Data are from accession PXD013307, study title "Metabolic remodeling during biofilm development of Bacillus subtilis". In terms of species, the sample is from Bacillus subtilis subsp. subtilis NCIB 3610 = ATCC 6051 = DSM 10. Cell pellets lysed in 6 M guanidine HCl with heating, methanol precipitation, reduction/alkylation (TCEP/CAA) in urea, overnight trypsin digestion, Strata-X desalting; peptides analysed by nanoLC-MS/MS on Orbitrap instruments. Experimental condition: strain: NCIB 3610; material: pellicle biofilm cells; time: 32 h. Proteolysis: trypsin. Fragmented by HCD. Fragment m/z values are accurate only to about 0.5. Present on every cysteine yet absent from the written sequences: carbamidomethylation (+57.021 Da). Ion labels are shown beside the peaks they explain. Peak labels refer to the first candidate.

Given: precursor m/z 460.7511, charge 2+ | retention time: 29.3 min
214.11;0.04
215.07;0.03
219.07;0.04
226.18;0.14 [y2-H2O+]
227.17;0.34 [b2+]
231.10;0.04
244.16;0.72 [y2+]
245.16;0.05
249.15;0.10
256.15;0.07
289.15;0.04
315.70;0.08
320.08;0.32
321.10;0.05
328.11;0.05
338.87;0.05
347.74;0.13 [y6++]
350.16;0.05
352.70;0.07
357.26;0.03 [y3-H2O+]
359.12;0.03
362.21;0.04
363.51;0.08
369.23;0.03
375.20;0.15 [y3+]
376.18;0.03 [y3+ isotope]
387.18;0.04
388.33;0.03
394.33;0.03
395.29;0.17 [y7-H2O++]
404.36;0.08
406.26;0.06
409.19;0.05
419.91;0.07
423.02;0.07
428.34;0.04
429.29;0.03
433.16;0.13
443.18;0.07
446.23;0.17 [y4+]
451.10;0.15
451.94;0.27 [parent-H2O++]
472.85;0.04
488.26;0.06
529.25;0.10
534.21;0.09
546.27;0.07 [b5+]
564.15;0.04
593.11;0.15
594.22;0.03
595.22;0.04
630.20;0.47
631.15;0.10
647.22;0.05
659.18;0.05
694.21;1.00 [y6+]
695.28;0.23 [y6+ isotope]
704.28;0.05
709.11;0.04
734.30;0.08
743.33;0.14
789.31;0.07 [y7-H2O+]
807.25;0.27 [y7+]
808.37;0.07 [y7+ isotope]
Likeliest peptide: LLTM[+15.9949]AMPK (almost certain, 99%)
Precursor mass error: +0.6 ppm
Bond coverage: 5 of 7
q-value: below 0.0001
Neutral mass: 919.488 Da